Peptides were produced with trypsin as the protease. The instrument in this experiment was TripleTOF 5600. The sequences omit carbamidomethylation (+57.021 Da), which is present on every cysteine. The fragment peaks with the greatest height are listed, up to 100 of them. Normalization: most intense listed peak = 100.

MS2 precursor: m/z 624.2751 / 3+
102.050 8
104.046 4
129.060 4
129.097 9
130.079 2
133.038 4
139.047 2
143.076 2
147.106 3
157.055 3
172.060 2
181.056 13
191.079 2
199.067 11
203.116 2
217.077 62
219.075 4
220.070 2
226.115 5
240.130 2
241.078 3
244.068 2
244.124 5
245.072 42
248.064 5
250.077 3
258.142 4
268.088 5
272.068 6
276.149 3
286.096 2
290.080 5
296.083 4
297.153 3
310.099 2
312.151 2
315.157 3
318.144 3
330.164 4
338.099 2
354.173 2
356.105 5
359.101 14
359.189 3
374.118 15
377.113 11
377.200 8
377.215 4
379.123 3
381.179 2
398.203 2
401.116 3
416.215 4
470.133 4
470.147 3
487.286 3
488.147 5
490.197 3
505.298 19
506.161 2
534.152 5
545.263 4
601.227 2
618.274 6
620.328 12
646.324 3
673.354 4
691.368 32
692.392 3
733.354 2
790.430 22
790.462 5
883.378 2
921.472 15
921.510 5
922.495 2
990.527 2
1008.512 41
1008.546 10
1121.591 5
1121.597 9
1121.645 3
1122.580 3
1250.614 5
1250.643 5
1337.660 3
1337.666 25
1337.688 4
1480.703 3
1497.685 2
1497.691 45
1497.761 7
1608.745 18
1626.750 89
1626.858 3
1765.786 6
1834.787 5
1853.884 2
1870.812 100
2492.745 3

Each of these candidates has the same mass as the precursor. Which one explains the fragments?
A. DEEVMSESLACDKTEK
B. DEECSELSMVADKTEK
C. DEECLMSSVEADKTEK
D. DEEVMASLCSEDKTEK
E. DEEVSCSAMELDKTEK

Best fit: B
The matched b and y ions number 7 for A, 15 for B, 10 for C, 7 for D and 7 for E.

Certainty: firm, 99%
Matched peaks:
y3+ 377.200
y4+ 505.298
y5+ 620.328
y6+ 691.368
y7+ 790.430
y8+ 921.472
y9+ 1008.512
y10+ 1121.591
y11+ 1250.643
y12+ 1337.660
y13+ 1497.691
y14+ 1626.750
b2+ 245.072
b3+ 374.118
b4+ 534.152
y2-H2O+ 258.142
y3-H2O+ 359.189
y4-H2O+ 487.286
y6-H2O+ 673.354
y14-H2O+ 1608.745
b3-H2O+ 356.105
prec-H2O+++ 618.274
prec+ 1870.812
internal-EC-H2O 272.068
internal-EC 290.080
internal-SEL 330.164
internal-ECS-H2O 359.101
internal-ECS 377.113
internal-ADKT 416.215
internal-CSEL 490.197